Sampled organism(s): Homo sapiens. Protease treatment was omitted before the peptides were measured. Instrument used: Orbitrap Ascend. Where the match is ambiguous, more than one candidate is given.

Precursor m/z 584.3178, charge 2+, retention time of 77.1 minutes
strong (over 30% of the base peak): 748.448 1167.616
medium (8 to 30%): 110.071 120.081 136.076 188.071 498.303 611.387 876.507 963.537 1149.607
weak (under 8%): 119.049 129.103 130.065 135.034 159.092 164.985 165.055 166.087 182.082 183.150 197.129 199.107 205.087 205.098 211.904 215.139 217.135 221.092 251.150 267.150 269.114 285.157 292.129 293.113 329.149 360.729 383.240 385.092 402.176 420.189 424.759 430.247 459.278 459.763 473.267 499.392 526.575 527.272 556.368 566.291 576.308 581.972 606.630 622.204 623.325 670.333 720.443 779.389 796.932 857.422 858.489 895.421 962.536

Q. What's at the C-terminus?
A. Residue: tryptophan (W).

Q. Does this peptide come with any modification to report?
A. No, none to report.

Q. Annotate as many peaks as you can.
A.
205.098 y1
292.129 y2
420.189 y3
670.333 y5
498.303 b4
611.387 b5
748.448 b6
876.507 b7
963.537 b8
402.176 y3-H2O
858.489 b7-H2O
430.247 b7-NH3 2+
473.267 b8-H2O 2+
110.071 imm H
159.092 imm W

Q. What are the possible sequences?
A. RLLDLHQSW (99%)

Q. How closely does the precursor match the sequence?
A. Theory gives m/z 584.3171; the error is then +1.2 ppm.